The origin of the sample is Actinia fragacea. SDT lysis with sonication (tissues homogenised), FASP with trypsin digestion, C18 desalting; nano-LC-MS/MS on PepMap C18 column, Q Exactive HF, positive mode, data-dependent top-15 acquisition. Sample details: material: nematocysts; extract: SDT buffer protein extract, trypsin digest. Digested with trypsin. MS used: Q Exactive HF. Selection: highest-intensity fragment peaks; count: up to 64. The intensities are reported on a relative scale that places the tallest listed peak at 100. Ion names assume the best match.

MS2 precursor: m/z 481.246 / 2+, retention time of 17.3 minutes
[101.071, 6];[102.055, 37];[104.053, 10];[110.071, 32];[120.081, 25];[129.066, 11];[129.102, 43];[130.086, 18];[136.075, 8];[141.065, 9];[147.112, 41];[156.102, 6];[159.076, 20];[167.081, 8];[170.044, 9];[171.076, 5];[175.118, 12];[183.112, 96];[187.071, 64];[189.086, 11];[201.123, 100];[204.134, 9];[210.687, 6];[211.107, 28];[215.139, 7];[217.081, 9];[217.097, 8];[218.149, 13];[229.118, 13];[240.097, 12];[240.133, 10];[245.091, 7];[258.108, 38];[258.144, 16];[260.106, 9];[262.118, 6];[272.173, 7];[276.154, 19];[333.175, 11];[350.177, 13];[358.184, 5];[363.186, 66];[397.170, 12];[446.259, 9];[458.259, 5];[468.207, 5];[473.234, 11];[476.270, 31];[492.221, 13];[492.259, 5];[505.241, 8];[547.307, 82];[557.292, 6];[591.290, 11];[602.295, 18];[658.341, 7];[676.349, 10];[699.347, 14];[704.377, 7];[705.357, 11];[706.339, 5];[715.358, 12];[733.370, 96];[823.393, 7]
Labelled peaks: 147.11 (y_1 +K), 276.15 (y_2 +E), 363.19 (y_3 +S), 476.27 (y_4 +L), 547.31 (y_5 +A), 676.35 (y_6 +E), 733.37 (y_7 +G), 229.12 (b_2 +EV), 129.10 (y_1-H2O), 130.09 (y_1-NH3), 458.26 (y_4-H2O), 658.34 (y_6-H2O), 715.36 (y_7-H2O), 358.18 (y_7-H2O²⁺), 211.11 (b_2-H2O), 397.17 (b_4-H2O), 468.21 (b_5-H2O), 102.06 (a_1), 201.12 (a_2), 258.14 (a_3), 159.08 (internal GE-CO), 187.07 (internal GE), 189.09 (internal SE-CO), 217.08 (internal SE), 240.10 (internal GEA-H2O), 258.11 (internal GEA)
Call: EVGEALSEK
Conf.: high, 99%
Next best: none
Modified residues: none | Theoretical neutral mass: 960.4764 Da | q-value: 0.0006 | Observed mass: 960.477 Da